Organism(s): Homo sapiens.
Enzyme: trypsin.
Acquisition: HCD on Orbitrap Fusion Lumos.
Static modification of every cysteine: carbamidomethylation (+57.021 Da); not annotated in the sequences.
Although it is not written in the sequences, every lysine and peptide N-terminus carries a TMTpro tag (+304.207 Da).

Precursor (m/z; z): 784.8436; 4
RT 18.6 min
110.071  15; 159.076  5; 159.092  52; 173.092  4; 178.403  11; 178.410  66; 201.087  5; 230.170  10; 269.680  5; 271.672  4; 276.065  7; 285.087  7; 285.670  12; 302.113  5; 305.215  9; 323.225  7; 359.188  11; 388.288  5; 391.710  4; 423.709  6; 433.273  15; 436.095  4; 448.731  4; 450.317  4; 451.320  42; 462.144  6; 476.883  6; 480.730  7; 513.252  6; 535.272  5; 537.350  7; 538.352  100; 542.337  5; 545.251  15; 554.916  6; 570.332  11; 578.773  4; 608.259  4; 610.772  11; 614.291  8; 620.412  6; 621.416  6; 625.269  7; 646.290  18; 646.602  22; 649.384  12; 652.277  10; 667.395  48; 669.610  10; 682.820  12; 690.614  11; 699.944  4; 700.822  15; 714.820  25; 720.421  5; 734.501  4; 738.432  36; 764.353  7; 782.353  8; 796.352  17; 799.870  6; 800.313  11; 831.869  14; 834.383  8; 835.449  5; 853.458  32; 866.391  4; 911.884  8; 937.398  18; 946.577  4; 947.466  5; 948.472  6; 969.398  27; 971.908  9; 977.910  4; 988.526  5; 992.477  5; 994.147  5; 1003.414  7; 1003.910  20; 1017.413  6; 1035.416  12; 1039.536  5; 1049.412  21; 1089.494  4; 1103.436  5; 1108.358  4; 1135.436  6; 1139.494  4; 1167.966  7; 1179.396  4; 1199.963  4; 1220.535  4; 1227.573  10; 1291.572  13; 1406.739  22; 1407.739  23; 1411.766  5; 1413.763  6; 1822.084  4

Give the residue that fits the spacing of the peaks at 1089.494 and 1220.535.
Gap 131.041: methionine (M), residue mass 131.040.

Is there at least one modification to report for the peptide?
Yes, it has oxidation on M3.

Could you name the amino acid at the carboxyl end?
That is lysine (K).

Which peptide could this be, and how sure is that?
QHM(+15.99)ENEMAHYACDCWDAESK
ID confidence: high

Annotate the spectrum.
110.071 -> imm H | 159.092 -> imm W | 173.092 -> internal AE-CO | 201.087 -> internal AE | 269.680 -> y2^2 | 276.065 -> internal CD | 285.670 -> b2^2 | 302.113 -> internal WD | 305.215 -> tag ion | 359.188 -> b3^2 | 423.709 -> b4^2 | 433.273 -> b1 | 436.095 -> internal CDC | 451.320 -> y1 | 462.144 -> internal DCW | 476.883 -> b9^3 | 480.730 -> b5^2 | 538.352 -> y2 | 542.337 -> a2 | 545.251 -> b6^2 | 554.916 -> b11^3 | 570.332 -> b2 | 608.259 -> b12^3 | 610.772 -> b7^2 | 646.290 -> b8^2 | 646.602 -> b13^3 | 649.384 -> y3-H2O | 667.395 -> y3 | 699.944 -> b14^3 | 714.820 -> b9^2 | 720.421 -> y4-H2O | 738.432 -> y4 | 796.352 -> b10^2 | 800.313 -> b16^3 | 831.869 -> b11^2 | 835.449 -> y5-H2O | 853.458 -> y5 | 911.884 -> b12^2 | 969.398 -> b13^2 | 1039.536 -> y6 | 1049.412 -> b14^2 | 1089.494 -> b6 | 1199.963 -> b16^2 | 1220.535 -> b7 | 1227.573 -> b8-CH4SO | 1291.572 -> b8

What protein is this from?
Glycine--tRNA ligase (GARS1, P41250), residues 431 to 450.

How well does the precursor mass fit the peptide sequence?
Error in ppm: +0.4 (calculated m/z 784.8433).

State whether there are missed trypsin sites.
No missed sites.

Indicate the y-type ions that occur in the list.
y1, y2, y3, y4, y5 and y6.